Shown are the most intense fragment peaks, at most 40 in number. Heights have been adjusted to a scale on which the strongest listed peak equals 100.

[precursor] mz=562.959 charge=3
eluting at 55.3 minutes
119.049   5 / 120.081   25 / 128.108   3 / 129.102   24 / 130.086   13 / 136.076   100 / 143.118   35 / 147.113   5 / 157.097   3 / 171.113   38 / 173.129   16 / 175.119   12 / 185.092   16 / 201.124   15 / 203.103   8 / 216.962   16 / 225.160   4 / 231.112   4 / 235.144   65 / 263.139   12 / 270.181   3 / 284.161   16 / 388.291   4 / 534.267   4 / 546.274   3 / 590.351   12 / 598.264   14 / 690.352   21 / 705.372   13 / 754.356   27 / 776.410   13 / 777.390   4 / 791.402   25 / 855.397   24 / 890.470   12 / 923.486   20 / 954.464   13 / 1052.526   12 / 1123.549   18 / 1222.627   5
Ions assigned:
136.076 immonium Y
235.144 a2+
171.113 internal VA
143.118 internal VA-CO
120.081 immonium F
129.102 y1-H2O+
923.486 y8+
1123.549 y10+
173.129 internal VT-CO
185.092 internal TT-H2O
201.124 internal VT
705.372 y6+
130.086 y1-NH3+
776.410 y7+
1052.526 y9+
263.139 b2+
590.351 y5+
203.103 internal TT
147.113 y1+
1222.627 y11+
388.291 y3+
Ranking:
* YVTTVAEFAN[+0.9840]SDKIK - almost certain, 99%
Modified residues: deamidation on N10 | Formula: C76H119N17O26 | Theoretical neutral mass: 1685.8512 Da | Intensity explained: 69% | Cleavages seen: 10 of 14 | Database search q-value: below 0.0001 | Source protein: Trypsin-like peptidase domain-containing protein (IGS65_007600, A0AAX1K1I7) | Species: Streptococcus mutans | Precursor neutral mass: 1685.855 Da | Order not fixed by the main ion series: Y1-V2, S11-D12, K13-I14

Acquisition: Species: Streptococcus mutans serotype C. Sample conditions: material: cytoplasmic membrane; medium: Terleckyj defined medium; genotype: sfp deletion. Digested with trypsin. The experiment used Q Exactive HF as its mass spectrometer.